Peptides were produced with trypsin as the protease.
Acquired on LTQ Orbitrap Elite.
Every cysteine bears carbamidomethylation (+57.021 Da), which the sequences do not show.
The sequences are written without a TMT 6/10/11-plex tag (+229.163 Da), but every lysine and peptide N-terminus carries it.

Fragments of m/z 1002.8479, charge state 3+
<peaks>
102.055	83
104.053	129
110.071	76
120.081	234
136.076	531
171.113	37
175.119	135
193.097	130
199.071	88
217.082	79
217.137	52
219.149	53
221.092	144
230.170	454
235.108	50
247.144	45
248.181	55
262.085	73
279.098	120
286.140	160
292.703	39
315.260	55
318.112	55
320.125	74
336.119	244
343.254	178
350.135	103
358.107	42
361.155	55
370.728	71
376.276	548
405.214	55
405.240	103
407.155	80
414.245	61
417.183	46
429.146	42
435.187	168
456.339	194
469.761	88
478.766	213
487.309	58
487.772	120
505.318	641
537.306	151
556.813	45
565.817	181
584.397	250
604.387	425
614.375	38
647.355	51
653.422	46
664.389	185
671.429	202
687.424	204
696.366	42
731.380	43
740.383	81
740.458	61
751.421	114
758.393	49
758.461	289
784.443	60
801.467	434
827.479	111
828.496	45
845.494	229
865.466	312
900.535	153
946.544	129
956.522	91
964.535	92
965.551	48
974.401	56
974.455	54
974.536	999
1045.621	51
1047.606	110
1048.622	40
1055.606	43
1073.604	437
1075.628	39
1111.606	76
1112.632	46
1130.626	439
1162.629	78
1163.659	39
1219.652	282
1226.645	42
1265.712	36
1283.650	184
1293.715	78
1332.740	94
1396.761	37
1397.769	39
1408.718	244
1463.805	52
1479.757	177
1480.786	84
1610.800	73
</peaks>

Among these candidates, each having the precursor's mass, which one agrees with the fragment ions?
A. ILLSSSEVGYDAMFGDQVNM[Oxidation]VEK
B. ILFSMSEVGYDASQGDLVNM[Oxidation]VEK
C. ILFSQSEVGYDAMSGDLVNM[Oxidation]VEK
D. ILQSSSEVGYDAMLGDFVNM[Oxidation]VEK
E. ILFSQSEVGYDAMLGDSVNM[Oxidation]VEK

ILQSSSEVGYDAMLGDFVNM[Oxidation]VEK (D).

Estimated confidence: near certain
Fragment annotation: {"376.276": "y1", "505.318": "y2", "604.387": "y3", "751.421": "y4", "865.466": "y5", "964.535": "y6", "1111.606": "y7", "1283.650": "y9", "343.254": "b1", "456.339": "b2", "584.397": "b3", "671.429": "b4", "758.461": "b5", "845.494": "b6", "974.536": "b7", "1073.604": "b8", "1130.626": "b9", "1408.718": "b11", "1479.757": "b12", "1610.800": "b13", "487.309": "y2-H2O", "687.424": "y4-CH4SO", "801.467": "y5-CH4SO", "900.535": "y6-CH4SO", "1047.606": "y7-CH4SO", "1162.629": "y8-CH4SO", "1219.652": "y9-CH4SO", "1332.740": "y10-CH4SO", "653.422": "b4-H2O", "827.479": "b6-H2O", "956.522": "b7-H2O", "315.260": "a1", "946.544": "a7", "171.113": "LG internal", "193.097": "GY-CO internal", "199.071": "SE-H2O internal", "217.082": "SE internal", "219.149": "FV-CO internal", "221.092": "GY internal", "247.144": "FV internal", "262.085": "NM[Oxidation] internal", "279.098": "YD internal", "286.140": "EVG internal", "318.112": "DAM internal", "320.125": "GDF internal", "336.119": "GYD internal", "350.135": "YDA internal", "361.155": "VNM[Oxidation] internal", "407.155": "GYDA internal", "417.183": "MLGD internal", "435.187": "VGYD internal", "102.055": "immonium E", "104.053": "immonium M", "120.081": "immonium F", "136.076": "immonium Y", "230.170": "tag ion"}